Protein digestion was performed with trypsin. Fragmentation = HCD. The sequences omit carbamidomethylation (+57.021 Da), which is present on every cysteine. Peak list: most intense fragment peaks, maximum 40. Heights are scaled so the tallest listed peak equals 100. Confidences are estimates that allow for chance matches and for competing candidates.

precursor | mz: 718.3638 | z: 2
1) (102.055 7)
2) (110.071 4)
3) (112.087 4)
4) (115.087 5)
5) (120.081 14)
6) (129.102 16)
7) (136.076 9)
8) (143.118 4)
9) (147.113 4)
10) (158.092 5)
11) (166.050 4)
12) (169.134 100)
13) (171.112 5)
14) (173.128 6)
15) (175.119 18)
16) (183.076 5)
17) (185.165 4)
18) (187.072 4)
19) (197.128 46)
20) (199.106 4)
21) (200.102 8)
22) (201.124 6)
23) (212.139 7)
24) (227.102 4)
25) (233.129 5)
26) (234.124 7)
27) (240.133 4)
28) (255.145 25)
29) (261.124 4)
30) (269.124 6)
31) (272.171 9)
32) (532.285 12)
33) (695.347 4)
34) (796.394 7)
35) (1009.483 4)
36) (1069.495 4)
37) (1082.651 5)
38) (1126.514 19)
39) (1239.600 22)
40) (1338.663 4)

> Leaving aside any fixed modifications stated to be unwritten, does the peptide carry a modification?
No, there is none to report.

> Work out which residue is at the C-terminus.
Arginine, R.

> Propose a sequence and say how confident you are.
PVLGGSETYPYPR
P(correct): 0.99

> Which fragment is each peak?
  102.055 immonium E
  112.087 immonium R-NH3
  136.076 immonium Y
  143.118 int(LG-CO)
  158.092 y1-NH3
  169.134 a2
  171.112 int(LG)
  175.119 y1
  197.128 b2
  233.129 int(YP-CO)
  255.145 y2-NH3
  261.124 int(YP)
  272.171 y2
  532.285 y4
  695.347 y5
  796.394 y6
  1069.495 y9
  1126.514 y10
  1239.600 y11
  1338.663 y12

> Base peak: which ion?
m/z: 169.134 | Ion: a2 | Description: the first 2 residues (PV), charge 1+, minus CO

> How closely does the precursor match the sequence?
A theoretical m/z of 718.3644 puts the error at -0.9 ppm.